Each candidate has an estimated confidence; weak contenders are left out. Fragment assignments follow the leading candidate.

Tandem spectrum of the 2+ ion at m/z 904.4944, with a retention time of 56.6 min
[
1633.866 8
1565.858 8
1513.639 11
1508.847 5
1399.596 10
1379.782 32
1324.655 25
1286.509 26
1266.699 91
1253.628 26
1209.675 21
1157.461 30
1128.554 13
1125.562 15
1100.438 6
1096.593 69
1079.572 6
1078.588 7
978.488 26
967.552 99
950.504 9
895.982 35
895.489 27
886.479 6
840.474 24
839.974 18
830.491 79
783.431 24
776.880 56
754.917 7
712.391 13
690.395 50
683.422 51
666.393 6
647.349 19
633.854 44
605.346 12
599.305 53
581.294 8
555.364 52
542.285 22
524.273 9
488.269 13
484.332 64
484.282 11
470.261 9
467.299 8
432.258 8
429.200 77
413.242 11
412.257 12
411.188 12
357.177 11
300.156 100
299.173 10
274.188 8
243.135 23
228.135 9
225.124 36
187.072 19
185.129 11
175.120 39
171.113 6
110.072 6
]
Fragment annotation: 175.120 y1 | 274.188 y2 | 555.364 y5 | 683.422 y6 | 830.491 y7 | 967.552 y8 | 484.282 y8++ | 1096.593 y9 | 1209.675 y10 | 605.346 y10++ | 1266.699 y11 | 633.854 y11++ | 1379.782 y12 | 690.395 y12++ | 754.917 y13++ | 1565.858 y14 | 783.431 y14++ | 839.974 y15++ | 243.135 b2 | 300.156 b3 | 429.200 b4 | 542.285 b5 | 599.305 b6 | 712.391 b7 | 978.488 b9 | 1125.562 b10 | 1253.628 b11 | 1324.655 b12 | 1633.866 b15 | 467.299 y4-NH3 | 666.393 y6-NH3 | 1078.588 y9-H2O | 1079.572 y9-NH3 | 225.124 b2-H2O | 411.188 b4-H2O | 524.273 b5-H2O | 581.294 b6-H2O | 950.504 a9 | 895.489 prec-H2O++ | 895.982 prec-NH3++ | 171.113 internal-LG | 187.072 internal-GE | 357.177 internal-GELG | 413.242 internal-LGEL | 110.072 imm H | 840.474 y15++ isotope
Match: (+42.01)-SLGELGLEHFQAPLVR
Probability correct: 0.99
Also possible: none close
PTMs: acetylation on the N-terminus
Molecular formula: C82H130N22O24
Precursor error: +6.3 ppm
Explained intensity: 81%
Backbone bonds with an ion: 14 of 15
Source protein: Opioid growth factor receptor (OGFR, Q9NZT2)
Location: 219-234
Observed mass: 1806.974 Da
Stretches of unproven order: P13-L14

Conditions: Species of origin: Homo sapiens. The peptides come from proteins digested with trypsin. Fragmentation technique: HCD.